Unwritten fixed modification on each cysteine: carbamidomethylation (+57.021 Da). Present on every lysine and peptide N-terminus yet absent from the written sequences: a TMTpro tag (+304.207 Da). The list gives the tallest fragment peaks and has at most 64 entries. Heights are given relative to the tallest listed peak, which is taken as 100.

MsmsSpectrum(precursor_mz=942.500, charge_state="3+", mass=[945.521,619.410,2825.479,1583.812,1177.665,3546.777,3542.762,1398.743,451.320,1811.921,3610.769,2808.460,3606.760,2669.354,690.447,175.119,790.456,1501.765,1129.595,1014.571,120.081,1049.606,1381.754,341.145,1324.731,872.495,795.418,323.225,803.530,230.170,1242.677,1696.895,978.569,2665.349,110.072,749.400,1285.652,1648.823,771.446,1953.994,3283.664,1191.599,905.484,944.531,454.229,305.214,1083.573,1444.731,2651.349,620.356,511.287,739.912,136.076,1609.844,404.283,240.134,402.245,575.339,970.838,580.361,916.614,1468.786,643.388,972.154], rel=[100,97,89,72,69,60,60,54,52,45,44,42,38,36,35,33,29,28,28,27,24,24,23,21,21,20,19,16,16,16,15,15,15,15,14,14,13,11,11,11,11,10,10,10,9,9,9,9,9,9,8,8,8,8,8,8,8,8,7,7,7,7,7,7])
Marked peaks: 2825.48: precursor+, 1583.81: b12+, 1177.67: b8+, 1811.92: b14+, 175.12: y1+, 1501.77: y14+, 1129.60: y10+, 1014.57: y9+, 120.08: immonium F, 1049.61: b7+, 1381.75: b10+, 1324.73: b9+, 872.50: y7+, 1242.68: y11+, 1696.90: b13+, 978.57: b6+, 1648.82: y15+, 771.45: y6+, 1953.99: b16+, 305.21: whole tag, 1444.73: y13+, 402.25: y3+, 1468.79: b11+, 643.39: y5+
Assignment: REVAAFAQFGSDLDAATQQLLNR (confidence 99%)
Mods: only the fixed ones | Chemical formula: C117[13C]7H198N34[15N]2O39 | Bond coverage: 14 of 22 | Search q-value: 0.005 | From protein: ATP synthase subunit alpha (ATP5F1A, A0A9F2WLS9) | Precursor neutral mass: 2824.478 Da | Peptide ends: one end was not made by the enzyme

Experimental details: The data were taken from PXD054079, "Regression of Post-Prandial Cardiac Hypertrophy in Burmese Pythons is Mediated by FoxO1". The specimen is from Python bivittatus. Conditions of this sample: material: heart ventricle tissue; mixed: pooled feeding timepoints (TMT multiplex). Protease used: trypsin. Instrument of acquisition: Q Exactive HF-X. Fragment peaks have been charge-reduced to 1+ wherever their charge could be determined.